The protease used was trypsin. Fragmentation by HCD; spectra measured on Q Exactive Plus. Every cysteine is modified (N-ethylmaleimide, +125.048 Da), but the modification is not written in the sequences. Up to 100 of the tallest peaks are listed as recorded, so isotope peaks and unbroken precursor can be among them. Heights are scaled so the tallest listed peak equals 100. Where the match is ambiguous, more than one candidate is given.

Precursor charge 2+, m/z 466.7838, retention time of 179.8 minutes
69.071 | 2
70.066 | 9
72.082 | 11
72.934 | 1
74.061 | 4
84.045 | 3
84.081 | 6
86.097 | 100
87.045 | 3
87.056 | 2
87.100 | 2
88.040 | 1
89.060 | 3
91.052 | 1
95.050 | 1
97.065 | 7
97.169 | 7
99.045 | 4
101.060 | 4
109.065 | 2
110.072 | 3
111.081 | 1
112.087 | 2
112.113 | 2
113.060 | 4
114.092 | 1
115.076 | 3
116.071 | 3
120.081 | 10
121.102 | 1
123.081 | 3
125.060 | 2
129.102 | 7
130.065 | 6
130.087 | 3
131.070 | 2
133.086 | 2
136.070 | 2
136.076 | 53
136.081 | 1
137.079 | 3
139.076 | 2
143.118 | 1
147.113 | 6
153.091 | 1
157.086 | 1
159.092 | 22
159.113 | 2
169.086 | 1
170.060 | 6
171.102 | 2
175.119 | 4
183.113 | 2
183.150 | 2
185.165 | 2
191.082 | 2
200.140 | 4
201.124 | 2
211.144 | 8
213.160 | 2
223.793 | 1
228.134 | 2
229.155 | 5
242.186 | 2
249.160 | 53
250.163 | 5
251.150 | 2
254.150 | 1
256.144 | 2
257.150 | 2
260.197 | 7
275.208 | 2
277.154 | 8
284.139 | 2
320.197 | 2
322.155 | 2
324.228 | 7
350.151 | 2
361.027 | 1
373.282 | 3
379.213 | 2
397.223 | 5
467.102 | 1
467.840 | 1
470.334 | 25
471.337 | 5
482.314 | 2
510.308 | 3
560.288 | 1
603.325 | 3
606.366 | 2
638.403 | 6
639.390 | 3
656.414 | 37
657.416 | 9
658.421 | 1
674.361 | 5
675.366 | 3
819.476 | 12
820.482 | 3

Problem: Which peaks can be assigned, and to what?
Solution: 147.113 = y1+ +K, 260.197 = y2+ +L, 373.282 = y3+ +L, 470.334 = y4+ +P, 656.414 = y5+ +W, 819.476 = y6+ +Y, 277.154 = b2+ +LY, 560.288 = b4+ +WP, 129.102 = y1-H2O+, 130.087 = y1-NH3+, 242.186 = y2-H2O+, 639.390 = y5-NH3+, 320.197 = y5-NH3++, 249.160 = a2+, 183.150 = internal PL-CO, 211.144 = internal PL, 256.144 = internal WP-CO, 284.139 = internal WP, 322.155 = internal YW-CO, 324.228 = internal PLL, 350.151 = internal YW, 397.223 = internal WPL, 510.308 = internal WPLL, 70.066 = imm P, 84.081 = imm K-NH3, 86.097 = imm L/I, 136.076 = imm Y, 159.092 = imm W, 87.100 = imm L/I 13C, 137.079 = imm Y 13C, 250.163 = a2+ 13C, 471.337 = y4+ 13C, 657.416 = y5+ 13C, 658.421 = y5+ 13C2, 820.482 = y6+ 13C

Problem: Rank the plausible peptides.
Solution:
- LYWPLLK [99%]

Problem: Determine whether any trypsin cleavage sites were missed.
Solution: No missed cleavages.

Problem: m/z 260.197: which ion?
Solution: The signal at m/z 260.197 is annotated y2+: the last 2 residues (LK), charge 1+.